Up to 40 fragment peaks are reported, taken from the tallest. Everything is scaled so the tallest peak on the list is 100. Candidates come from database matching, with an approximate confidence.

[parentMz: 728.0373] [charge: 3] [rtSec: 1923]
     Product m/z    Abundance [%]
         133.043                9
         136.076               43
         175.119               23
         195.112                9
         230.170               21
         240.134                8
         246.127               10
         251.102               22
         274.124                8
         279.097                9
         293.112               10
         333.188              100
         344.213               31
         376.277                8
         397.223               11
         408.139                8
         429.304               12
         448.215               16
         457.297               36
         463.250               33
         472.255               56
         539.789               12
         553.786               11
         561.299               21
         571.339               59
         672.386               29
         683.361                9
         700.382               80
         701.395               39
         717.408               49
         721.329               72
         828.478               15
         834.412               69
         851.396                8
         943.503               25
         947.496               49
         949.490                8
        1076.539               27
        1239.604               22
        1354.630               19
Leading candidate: NLNEK(+229.16)DYELLC(+57.02)LDGTR
Estimated confidence: 99%
Mods: a TMT 6/10/11-plex tag on K5 and carbamidomethylation on C11
Calculated mass: 2181.0939 Da
Matched intensity: 63%
Backbone bonds with an ion: 10 of 15
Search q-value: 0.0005
Source protein: Serotransferrin (TF, P02787)
Organism: Homo sapiens
Order taken from the database: N1-K5, G14-T15
Ions assigned: 133.04 [immonium C(cam)], 136.08 [immonium Y], 175.12 [y1], 230.17 [tag ion], 246.13 [internal LC(+57.02)-CO], 251.10 [internal DY-CO], 274.12 [internal LC(+57.02)], 279.10 [internal DY], 293.11 [internal YE], 333.19 [y3], 408.14 [internal DYE], 448.22 [y4], 463.25 [b6-H2O(2+)], 472.26 [b6(2+)], 553.79 [b7(2+)], 561.30 [y5], 721.33 [y6], 828.48 [b5], 834.41 [y7], 943.50 [b6], 947.50 [y8], 1076.54 [y9], 1239.60 [y10], 1354.63 [y11]

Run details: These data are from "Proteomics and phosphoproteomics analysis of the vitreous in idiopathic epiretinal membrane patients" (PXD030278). The biological material was derived from Homo sapiens. Recorded for this sample: material: vitreous humor. The digesting enzyme was trypsin. The peptide ions were fragmented by HCD; the mass spectrometer was Orbitrap Exploris 480.